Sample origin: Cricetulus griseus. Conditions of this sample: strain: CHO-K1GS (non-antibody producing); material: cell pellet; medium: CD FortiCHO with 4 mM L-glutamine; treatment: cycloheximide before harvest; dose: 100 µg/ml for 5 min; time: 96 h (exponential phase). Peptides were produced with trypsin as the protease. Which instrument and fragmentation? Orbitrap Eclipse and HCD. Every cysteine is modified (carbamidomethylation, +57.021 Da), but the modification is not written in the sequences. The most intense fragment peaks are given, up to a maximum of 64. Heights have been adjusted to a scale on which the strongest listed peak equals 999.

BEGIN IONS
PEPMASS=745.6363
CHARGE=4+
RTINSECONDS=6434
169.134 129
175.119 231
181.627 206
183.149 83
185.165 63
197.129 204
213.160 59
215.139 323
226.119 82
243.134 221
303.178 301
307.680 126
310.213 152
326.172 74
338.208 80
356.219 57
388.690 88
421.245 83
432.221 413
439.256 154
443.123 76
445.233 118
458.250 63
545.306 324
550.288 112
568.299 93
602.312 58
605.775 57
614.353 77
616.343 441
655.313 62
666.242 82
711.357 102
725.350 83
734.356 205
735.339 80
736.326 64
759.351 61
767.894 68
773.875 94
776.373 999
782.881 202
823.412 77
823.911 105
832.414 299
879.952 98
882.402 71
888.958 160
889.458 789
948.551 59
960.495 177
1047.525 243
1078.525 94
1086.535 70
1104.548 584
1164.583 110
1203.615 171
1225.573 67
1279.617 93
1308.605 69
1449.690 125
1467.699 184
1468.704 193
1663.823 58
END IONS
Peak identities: 175.12 = y1 +R, 303.18 = y2 +Q, 432.22 = y3 +E, 545.31 = y4 +L, 616.34 = y5 +A, 776.37 = y6 +C, 388.69 = y6^2, 889.46 = y7 +L, 445.23 = y7^2, 960.50 = y8 +A, 1047.53 = y9 +S, 1104.55 = y10 +G, 1203.62 = y11 +V, 602.31 = y11^2, 243.13 = b2 +EL, 356.22 = b3 +L, 1467.70 = b13, 734.36 = b13^2, 782.88 = b14^2 +P, 1663.82 = b15 +V, 832.41 = b15^2, 888.96 = b16^2 +I, 759.35 = y6-17, 1086.54 = y10-18, 338.21 = b3-18, 439.26 = b4-18, 568.30 = b5-18, 1449.69 = b13-18, 725.35 = b13-18^2, 773.88 = b14-18^2, 823.41 = b15-18^2, 879.95 = b16-18^2, 215.14 = a2, 169.13 = int. PV-28, 185.17 = int. VI-28, 197.13 = int. PV, 213.16 = int. VI, 310.21 = int. PVI, 823.91 = b15-18^2 13C, 1468.70 = b13 13C
Best candidate: ELLTEFGYKGEEAPVIVGSALCALEQR, probability 99%
Mods: only the fixed ones | Chemical formula: C132H211N33O43S | Calculated monoisotopic mass: 2978.5059 Da | Error: +3.4 ppm | Matched intensity: 80%